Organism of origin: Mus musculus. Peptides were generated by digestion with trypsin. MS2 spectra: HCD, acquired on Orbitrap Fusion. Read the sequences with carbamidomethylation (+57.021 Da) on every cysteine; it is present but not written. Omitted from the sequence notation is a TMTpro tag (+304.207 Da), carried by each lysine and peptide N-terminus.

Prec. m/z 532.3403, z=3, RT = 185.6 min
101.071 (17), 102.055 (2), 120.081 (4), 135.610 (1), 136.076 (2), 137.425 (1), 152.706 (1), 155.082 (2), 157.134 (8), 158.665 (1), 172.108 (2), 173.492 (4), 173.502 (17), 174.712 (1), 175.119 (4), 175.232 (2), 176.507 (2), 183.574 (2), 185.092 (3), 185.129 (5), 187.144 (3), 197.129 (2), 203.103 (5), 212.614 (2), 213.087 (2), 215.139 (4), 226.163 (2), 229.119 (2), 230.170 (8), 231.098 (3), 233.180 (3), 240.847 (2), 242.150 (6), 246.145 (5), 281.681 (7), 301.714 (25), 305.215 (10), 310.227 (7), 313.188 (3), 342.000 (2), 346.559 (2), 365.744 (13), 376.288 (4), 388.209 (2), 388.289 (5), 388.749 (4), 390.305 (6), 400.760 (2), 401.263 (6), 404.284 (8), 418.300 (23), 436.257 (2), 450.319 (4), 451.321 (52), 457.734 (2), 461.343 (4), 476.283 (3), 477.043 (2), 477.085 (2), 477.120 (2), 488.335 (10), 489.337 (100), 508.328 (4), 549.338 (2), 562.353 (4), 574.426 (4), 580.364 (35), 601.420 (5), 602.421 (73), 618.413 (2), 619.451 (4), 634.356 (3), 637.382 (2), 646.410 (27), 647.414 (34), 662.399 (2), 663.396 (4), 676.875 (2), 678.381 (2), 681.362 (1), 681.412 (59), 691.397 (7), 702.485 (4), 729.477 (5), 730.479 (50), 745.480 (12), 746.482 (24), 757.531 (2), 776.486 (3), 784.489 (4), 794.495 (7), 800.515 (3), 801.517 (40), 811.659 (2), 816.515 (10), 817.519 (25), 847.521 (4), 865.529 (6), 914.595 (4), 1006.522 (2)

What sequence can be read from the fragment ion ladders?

Converting the precursor at m/z 532.3403 (3+) to neutral mass gives 1593.999 Da.

Here is the y series, read from the C-terminus and starting from water plus a proton (19.018):
y1 451.321: +432.303 = K(+304.21)
y2 580.364: +129.043 = E
y3 681.412: +101.048 = T
y4 794.495: +113.083 = L/I
y5 865.529: +71.034 = A
How far from the last y ion to MH+? 729.48 = unidentified residues

Series: b; read from: N-terminus; start: a proton (1.007):
b1 418.300: +417.293 = L/I with the terminal +304.21
b2 489.337: +71.037 = A
b3 602.421: +113.084 = L/I
b4 730.479: +128.058 = Q
b5 801.517: +71.038 = A
b6 914.595: +113.078 = L/I
Step from the last b ion to MH+ less water: 662.40 = unidentified residues

The peptide comes out as LALQALTEK, calculated mass 1593.995 Da. The masses do not tell L from I, so that choice is not read from the ladders.

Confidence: very strong, 99%
Fragment ions: 451.321 y1 | 226.163 y1++ | 580.364 y2 | 681.412 y3 | 794.495 y4 | 865.529 y5 | 418.300 b1 | 489.337 b2 | 602.421 b3 | 730.479 b4 | 801.517 b5 | 914.595 b6 | 562.353 y2-H2O | 281.681 y2-H2O++ | 663.396 y3-H2O | 776.486 y4-H2O | 388.749 y4-H2O++ | 847.521 y5-H2O | 784.489 b5-NH3 | 390.305 a1 | 461.343 a2 | 574.426 a3 | 702.485 a4 | 157.134 int AL-CO | 185.129 int AL | 187.144 int LT-CO | 197.129 int LT-H2O | 203.103 int TE-CO | 213.087 int TE-H2O | 215.139 int LT | 231.098 int TE | 242.150 int LQ | 313.188 int ALQ | 101.071 Q immonium | 102.055 E immonium | 305.215 cleaved tag